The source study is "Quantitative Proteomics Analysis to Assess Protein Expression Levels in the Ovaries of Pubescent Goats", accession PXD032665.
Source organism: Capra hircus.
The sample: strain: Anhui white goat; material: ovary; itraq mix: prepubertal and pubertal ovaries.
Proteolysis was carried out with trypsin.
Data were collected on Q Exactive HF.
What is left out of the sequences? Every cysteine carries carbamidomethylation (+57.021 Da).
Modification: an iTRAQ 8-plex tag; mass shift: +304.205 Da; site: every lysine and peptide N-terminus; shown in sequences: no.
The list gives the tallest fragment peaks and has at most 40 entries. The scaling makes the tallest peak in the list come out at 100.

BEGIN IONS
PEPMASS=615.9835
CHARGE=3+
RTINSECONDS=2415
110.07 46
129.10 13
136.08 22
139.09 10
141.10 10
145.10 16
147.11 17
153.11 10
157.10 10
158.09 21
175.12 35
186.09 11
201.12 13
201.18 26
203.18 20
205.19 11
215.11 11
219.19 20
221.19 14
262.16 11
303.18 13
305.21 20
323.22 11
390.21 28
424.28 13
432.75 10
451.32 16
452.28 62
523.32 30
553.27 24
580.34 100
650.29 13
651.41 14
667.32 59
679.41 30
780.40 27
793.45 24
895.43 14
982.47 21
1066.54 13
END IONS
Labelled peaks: y1 at 175.12 | y3 at 303.18 | y4 at 390.21 | y5 at 553.27 | y6 at 667.32 | y7 at 780.40 | y8 at 895.43 | y9 at 982.47 | b1 at 452.28 | b2 at 523.32 | b3 at 580.34 | b4 at 679.41 | b5 at 793.45 | b8 at 1066.54 | y1-NH3 at 158.09 | y2-NH3 at 215.11 | y6-NH3 at 650.29 | a1 at 424.28 | a4 at 651.41 | int. GV-CO at 129.10 | int. GV at 157.10 | int. NA at 186.09 | imm Y at 136.08
Sequence: FAGVNASDINYSAGR
Estimated probability: 0.99
Modified residues: only the fixed ones; Molecular formula: C73[13C]7H124N23[15N]O26; Calculated mass: 1844.9324 Da; Mass error: -2.0 ppm; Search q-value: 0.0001; Species: Capra hircus